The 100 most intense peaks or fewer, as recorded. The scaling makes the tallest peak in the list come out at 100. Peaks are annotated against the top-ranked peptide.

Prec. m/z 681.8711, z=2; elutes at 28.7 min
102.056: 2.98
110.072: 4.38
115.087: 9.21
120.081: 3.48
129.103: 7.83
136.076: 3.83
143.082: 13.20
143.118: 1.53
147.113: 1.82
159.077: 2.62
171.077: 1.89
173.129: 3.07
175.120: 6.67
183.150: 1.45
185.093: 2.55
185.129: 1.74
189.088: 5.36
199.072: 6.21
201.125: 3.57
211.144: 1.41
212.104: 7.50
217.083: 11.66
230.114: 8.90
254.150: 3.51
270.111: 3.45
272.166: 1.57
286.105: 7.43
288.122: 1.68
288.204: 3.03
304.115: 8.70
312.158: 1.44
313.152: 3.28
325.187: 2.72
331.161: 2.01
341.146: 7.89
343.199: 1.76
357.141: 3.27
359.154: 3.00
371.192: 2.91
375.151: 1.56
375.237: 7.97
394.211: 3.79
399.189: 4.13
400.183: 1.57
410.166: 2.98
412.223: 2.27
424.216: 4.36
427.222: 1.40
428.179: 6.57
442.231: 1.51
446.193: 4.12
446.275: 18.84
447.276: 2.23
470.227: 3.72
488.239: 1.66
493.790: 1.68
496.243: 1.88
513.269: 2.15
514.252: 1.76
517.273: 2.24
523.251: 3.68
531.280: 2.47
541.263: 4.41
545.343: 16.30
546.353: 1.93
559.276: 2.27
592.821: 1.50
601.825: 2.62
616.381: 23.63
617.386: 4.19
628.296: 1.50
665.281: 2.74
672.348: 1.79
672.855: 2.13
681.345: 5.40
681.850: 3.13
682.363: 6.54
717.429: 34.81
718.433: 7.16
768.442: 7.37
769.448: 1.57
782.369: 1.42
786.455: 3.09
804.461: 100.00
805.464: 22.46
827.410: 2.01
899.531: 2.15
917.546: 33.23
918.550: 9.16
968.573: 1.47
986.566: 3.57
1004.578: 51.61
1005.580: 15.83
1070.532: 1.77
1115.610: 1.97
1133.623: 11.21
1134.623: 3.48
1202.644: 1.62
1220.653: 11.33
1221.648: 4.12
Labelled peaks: 175.120 [y1 +R]; 288.204 [y2 +L]; 375.237 [y3 +S]; 446.275 [y4 +A]; 545.343 [y5 +V]; 616.381 [y6 +A]; 717.429 [y7 +T]; 804.461 [y8 +S]; 917.546 [y9 +L]; 1004.578 [y10 +S]; 1133.623 [y11 +E]; 1220.653 [y12 +S]; 143.082 [b2 +AA]; 230.114 [b3 +S]; 359.154 [b4 +E]; 446.193 [b5 +S]; 559.276 [b6 +L]; 786.455 [y8-H2O]; 899.531 [y9-H2O]; 986.566 [y10-H2O]; 493.790 [y10-H2O²⁺]; 1115.610 [y11-H2O]; 1202.644 [y12-H2O]; 601.825 [y12-H2O²⁺]; 212.104 [b3-H2O]; 341.146 [b4-H2O]; 428.179 [b5-H2O]; 541.263 [b6-H2O]; 628.296 [b7-H2O]; 115.087 [a2]; 331.161 [a4]; 531.280 [a6]; 159.077 [int AS]; 171.077 [int ST-H2O]; 173.129 [int SL-CO]; 189.088 [int ST]; 199.072 [int SE-H2O]; 201.125 [int SL]; 217.083 [int SE]; 270.111 [int ASE-H2O]; 286.105 [int SES-H2O]; 288.122 [int ASE]; 304.115 [int SES]; 343.199 [int TAVA]; 375.151 [int ASES]; 102.056 [imm E]; 447.276 [y4 iso1]; 617.386 [y6 iso1]; 718.433 [y7 iso1]; 805.464 [y8 iso1]; 918.550 [y9 iso1]; 1005.580 [y10 iso1]; 1134.623 [y11 iso1]; 1221.648 [y12 iso1]
Rank 1: AASESLSTAVASLR
Certainty: high
Also possible: nothing close
Chemical formula: C56H99N17O22; Source protein: Arginine N-succinyltransferase, beta subunit, putative (DVU_1592, Q72BP2); Organism: Nitratidesulfovibrio vulgaris; Observed mass: 1361.728 Da

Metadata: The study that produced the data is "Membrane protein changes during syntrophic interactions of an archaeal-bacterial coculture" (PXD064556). The study's record names Nitratidesulfovibrio vulgaris str. Hildenborough and Methanococcus maripaludis S2. Stationary-phase cells pelleted, washed, sonicated in Tris; 100 µg protein reduced, alkylated and trypsin-digested by protein aggregation capture; peptides analysed by EASY nanoLC1000 with Orbitrap Exploris 480 MS/MS, label-free. The sample: material: whole cells; medium: CCMA medium, anaerobic, 37 °C; time: stationary phase. Protein cleavage by trypsin. The mass spectrometer used was Orbitrap Exploris 480, with HCD as the fragmentation method.